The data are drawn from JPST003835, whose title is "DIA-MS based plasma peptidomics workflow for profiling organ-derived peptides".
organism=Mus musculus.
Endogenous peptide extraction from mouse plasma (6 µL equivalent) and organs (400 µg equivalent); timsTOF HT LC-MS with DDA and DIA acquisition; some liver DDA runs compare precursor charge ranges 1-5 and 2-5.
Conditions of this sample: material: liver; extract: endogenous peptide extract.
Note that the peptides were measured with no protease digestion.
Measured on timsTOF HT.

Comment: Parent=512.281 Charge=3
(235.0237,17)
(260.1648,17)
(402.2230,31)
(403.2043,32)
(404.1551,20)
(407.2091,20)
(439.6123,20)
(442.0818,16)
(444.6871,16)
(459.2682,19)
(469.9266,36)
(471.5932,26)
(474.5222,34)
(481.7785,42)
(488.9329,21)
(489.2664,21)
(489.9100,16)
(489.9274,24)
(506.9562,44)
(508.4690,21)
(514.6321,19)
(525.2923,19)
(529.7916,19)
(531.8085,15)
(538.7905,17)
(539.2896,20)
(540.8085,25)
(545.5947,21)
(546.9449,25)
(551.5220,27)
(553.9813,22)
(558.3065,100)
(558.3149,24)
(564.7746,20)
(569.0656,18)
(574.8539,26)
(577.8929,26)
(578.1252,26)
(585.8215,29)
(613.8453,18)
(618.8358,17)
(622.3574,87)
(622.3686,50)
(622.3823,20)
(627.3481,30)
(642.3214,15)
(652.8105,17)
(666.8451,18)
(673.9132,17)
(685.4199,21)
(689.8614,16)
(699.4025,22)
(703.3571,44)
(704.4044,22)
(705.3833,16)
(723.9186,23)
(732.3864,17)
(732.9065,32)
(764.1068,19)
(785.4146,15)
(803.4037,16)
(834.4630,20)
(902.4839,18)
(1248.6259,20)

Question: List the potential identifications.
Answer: {"AGYKGRVTGWGNLR": 0.99}

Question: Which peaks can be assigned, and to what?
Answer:
ion	m/z
b4-NH3	403.2043
y4	459.2682
y9++	529.7916
b10++	538.7905
b10++ iso1	539.2896
y10++	558.3065
y11-NH3++	613.8453
y11++	622.3574
y13++	732.3864
y7-H2O	785.4146
y7	803.4037
y8	902.4839

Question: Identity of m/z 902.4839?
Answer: The m/z 902.4839 peak is y8, meaning the last 8 residues (VTGWGNLR), charge 1+.

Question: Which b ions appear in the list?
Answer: b10.

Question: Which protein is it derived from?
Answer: Prothrombin (F2, P19221), residues 492 to 505.